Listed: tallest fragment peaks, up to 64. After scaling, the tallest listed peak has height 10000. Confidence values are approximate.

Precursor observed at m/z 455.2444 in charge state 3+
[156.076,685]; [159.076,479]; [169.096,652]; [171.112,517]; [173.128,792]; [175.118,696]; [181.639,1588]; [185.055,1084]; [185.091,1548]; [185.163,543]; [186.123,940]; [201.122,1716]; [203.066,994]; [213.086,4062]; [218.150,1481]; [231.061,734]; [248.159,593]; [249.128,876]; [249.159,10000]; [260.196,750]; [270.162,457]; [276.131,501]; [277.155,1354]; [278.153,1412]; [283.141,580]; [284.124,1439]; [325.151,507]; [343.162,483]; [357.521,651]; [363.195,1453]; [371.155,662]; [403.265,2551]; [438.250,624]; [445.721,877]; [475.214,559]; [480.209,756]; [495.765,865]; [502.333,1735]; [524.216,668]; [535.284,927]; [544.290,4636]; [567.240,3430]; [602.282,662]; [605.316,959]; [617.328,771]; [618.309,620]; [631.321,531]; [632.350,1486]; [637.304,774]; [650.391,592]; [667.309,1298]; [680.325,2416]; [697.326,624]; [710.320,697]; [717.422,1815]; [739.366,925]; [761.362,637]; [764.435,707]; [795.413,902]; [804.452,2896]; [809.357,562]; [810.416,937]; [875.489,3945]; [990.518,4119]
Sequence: YLPDASSQVK[Carbamidomethyl]AK [0.90]
PTMs: carbamidomethylation on K10
Calculated monoisotopic mass: 1362.7143 Da
Error: -2.2 ppm
Share of listed intensity explained: 56%
Bonds covered: 8 of 11
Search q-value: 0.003
Protein: Non-selective voltage-gated ion channel 1 (POR1, P04840)
Precursor neutral mass: 1362.711 Da
Ions assigned: 159.076 internal-AS, 185.091 internal-PD-CO, 201.122 y2-NH3, 213.086 internal-PD, 218.150 y2, 249.159 a2, 277.155 b2, 284.124 internal-PDA, 363.195 y10+++, 371.155 internal-PDAS, 403.265 y3, 438.250 y8++, 495.765 y9++, 502.333 y4, 535.284 y10-H2O++, 544.290 y10++, 717.422 y6, 804.452 y7, 875.489 y8, 990.518 y9

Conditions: Biological source: Saccharomyces cerevisiae. The study asks which proteins, especially retromer cargoes, accumulate in the vacuole when the retromer subunit Vps35 is missing. Vacuoles were isolated from wild-type and vps35 deletion budding yeast grown to stationary phase and compared by label-free proteomics. Sample conditions: strain: BY4741; material: isolated vacuoles; genotype: vps35 deletion; time: stationary phase. Digestion protease: trypsin. Data were collected with HCD fragmentation on Orbitrap Eclipse.